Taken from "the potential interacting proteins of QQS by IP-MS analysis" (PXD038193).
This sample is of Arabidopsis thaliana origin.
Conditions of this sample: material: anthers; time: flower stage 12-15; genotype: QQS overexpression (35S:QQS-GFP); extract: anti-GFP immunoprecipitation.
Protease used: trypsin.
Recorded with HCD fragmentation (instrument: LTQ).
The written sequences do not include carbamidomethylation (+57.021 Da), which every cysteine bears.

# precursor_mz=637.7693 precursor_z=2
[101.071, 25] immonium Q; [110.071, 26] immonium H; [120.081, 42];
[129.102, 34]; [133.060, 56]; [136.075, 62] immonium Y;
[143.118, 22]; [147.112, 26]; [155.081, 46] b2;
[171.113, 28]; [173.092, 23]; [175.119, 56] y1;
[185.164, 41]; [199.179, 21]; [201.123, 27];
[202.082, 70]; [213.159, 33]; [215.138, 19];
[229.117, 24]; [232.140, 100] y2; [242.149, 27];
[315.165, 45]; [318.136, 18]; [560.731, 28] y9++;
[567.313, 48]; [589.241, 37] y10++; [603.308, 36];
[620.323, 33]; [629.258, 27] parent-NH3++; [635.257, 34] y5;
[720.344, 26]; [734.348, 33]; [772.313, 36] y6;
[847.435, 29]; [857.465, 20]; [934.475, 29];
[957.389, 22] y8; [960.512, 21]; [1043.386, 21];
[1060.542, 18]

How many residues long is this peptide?
A total of 11 residues.

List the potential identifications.
PGYGQHCQDGR
Confidence: 99%